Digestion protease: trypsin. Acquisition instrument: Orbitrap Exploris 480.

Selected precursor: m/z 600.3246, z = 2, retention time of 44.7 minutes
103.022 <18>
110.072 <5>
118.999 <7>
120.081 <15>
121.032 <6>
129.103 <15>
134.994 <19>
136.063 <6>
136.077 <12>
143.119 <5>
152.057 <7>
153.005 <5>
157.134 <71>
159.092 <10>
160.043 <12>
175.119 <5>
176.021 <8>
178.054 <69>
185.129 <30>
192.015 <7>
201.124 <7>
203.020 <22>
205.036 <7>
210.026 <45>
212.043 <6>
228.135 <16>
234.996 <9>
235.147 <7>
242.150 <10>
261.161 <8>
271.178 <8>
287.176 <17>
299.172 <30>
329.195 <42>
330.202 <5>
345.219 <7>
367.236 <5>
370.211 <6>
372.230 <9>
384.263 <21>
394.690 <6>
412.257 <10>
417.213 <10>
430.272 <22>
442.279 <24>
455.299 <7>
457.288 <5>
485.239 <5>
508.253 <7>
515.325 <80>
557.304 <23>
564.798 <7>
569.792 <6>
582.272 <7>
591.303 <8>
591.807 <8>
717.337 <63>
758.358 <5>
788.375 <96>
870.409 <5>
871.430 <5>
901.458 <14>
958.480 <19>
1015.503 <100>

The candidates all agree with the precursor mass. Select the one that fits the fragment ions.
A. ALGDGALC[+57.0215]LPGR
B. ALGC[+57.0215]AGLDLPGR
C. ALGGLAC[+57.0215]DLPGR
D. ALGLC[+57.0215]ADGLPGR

C
The b and y ion matches total 12 for A, 12 for B, 18 for C and 11 for D.

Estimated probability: 0.99
Matched peaks:
y1+ 175.119
y3+ 329.195
y4+ 442.279
y5+ 557.304
y6+ 717.337
y7+ 788.375
y7++ 394.690
y8+ 901.458
y9+ 958.480
y10+ 1015.503
y10++ 508.253
y11++ 564.798
b2+ 185.129
b3+ 242.150
b4+ 299.172
b5+ 412.257
b8+ 758.358
b9+ 871.430
a2+ 157.134
a4+ 271.178
a5+ 384.263
precursor-NH3++ 591.807
int LGG 228.135